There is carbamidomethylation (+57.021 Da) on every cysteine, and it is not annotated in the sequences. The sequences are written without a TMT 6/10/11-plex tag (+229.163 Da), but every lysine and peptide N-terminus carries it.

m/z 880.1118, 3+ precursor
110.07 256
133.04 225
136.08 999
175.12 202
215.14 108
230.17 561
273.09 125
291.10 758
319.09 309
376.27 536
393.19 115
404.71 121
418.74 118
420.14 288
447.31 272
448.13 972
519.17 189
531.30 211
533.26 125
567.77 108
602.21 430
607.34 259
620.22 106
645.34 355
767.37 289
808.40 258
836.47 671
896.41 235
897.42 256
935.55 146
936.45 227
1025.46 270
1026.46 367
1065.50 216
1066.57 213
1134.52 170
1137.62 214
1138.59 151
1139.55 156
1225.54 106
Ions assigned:
Imm-H 110.07
Imm-C(cam) 133.04
Imm-Y 136.08
y1 175.12
tag ion 230.17
PSHA internal 393.19
y8²⁺ 418.74
b3 531.30
b4 645.34
b5 808.40
y8 836.47
y9 935.55
b6 936.45
b7 1065.50
y10 1066.57
y11 1137.62
b8 1225.54
Match: SVDNYQECYLAMVPSHAVVAR - 0.90
PTMs: only the fixed ones
Chemical formula: C112[13C]4H181N30[15N]O35S2
Backbone bonds with an ion: 11 of 20
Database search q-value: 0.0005

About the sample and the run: The sample material stems from Bos taurus. The sample: strain: Holstein; material: blood plasma. The proteins were cleaved with trypsin. Source instrument: Q Exactive Plus.